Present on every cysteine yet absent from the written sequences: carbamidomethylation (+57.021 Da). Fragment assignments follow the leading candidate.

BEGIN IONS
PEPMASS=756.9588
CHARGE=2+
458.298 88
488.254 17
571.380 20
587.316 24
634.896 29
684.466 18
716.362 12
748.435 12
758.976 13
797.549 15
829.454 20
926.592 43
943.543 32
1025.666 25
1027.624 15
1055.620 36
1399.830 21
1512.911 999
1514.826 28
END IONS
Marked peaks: {"y3+ +PK(+86.04)K": 458.298, "y4+ +L": 571.380, "y5+ +L": 684.466, "y6+ +L": 797.549, "y7+ +E": 926.592, "y8+ +V": 1025.666, "y10++ +DK": 634.896, "y11+ +M": 1399.830, "b4+": 488.254, "b5+ +V": 587.316, "b6+ +E": 716.362, "b7+ +L": 829.454, "b9+ +LL": 1055.620, "a9+": 1027.624, "precursor-NH3++": 748.435, "precursor+": 1512.911}
Top hit: LMDKVELLLPK(+86.04)K 85%
Modified residues: hydroxyisobutyrylation on K11; Formula: C70H125N15O19S; Protein match: Mitochondrial pyruvate carrier 2 (Mpc2, Q9D023); Location: 16-27; Order not shown by the fragments: D3-K4, P10-K12

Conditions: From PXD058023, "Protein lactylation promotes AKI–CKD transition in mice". Taxon: Mus musculus. The study asks whether protein lactylation drives the transition from acute kidney injury to chronic kidney disease in mice. Severe and moderate ischemic AKI models (35 or 25 min bilateral renal ischemia) were compared, and the lactylome of kidney tissue was profiled over time after injury. Conditions of this sample: material: kidney. Proteolysis was carried out with trypsin. Spectra were acquired on timsTOF Pro. Peaks come from MaxQuant's processed lists, in which most multiply charged fragments are given as 1+.